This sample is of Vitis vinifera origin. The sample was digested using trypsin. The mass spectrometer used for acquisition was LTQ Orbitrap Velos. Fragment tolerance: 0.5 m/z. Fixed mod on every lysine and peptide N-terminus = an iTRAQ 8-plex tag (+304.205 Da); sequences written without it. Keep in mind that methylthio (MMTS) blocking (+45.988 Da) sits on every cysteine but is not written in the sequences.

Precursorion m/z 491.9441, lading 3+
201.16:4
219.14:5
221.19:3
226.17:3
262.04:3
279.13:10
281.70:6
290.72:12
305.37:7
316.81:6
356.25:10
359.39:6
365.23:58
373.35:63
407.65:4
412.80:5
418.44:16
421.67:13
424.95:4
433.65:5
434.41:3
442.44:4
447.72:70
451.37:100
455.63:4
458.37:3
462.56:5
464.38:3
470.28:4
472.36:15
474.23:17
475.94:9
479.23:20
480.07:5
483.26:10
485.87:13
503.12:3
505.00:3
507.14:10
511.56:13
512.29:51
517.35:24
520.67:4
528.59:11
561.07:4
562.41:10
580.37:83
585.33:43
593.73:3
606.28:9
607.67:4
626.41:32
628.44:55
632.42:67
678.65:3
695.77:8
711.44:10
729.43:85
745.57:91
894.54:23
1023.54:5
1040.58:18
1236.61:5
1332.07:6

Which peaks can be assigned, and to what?
451.37 → y1 +K
226.17 → y1++
580.37 → y2 +E
290.72 → y2++
729.43 → y3 +C
365.23 → y3++
421.67 → y4++ +I
479.23 → y5++ +D
528.59 → y6++ +V
418.44 → b1 +I
517.35 → b2 +V
632.42 → b3 +D
745.57 → b4 +I
373.35 → b4++
894.54 → b5 +C
447.72 → b5++
1023.54 → b6 +E
512.29 → b6++
562.41 → y2-H2O
711.44 → y3-H2O
412.80 → y4-H2O++
470.28 → y5-H2O++

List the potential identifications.
IVDICEK, almost certain, 99%

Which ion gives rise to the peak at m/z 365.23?
The peak at m/z 365.23 is the ion y3++, which here means the last 3 residues (CEK), charge 2+.

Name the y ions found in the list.
y1, y2, y3, y4, y5 and y6.

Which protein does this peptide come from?
Peptidase M24 domain-containing protein (VitviT2T_011758, A0ABY9CCN9), residues 46 to 52; it is shared, with other genes numbering 2.